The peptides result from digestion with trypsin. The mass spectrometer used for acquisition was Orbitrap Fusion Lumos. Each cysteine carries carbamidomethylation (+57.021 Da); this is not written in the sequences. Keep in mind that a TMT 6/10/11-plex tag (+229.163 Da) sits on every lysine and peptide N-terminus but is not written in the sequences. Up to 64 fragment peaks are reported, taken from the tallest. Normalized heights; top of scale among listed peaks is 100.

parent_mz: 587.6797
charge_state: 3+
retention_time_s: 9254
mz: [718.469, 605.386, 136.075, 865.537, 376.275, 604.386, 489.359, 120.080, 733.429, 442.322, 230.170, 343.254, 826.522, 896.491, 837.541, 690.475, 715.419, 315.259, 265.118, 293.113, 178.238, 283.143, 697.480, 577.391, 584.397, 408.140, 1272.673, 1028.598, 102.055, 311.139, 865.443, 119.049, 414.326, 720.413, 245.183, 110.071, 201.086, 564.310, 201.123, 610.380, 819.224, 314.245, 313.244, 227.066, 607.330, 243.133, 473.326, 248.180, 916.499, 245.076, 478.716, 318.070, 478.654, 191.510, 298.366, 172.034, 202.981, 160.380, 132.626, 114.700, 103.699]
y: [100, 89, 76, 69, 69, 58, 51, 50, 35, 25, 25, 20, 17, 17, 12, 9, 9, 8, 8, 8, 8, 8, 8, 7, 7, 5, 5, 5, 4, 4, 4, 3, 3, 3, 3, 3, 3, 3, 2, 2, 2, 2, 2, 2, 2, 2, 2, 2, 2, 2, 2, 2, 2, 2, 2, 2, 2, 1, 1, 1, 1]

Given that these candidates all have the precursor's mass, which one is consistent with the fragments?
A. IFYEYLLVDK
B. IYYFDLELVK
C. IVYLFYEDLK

IVYLFYEDLK, labeled C. b and y ions matched to peaks: 2 for A, 2 for B and 13 for C.

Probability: 99%
Labelled peaks:
imm. E 102.06
imm. F 120.08
imm. Y 136.08
int(ED-H2O) 227.07
cleaved tag 230.17
int(ED) 245.08
y2++ 245.18
int(YE-CO) 265.12
int(FY-CO) 283.14
int(YE) 293.11
int(FY) 311.14
a1 315.26
b1 343.25
y1 376.28
int(YED) 408.14
a2 414.33
b2 442.32
y2 489.36
a3 577.39
y3 604.39
b3 605.39
a4 690.48
y4-H2O 715.42
b4 718.47
y4 733.43
a5 837.54
b5 865.54
y5 896.49
b6 1028.60
b8 1272.67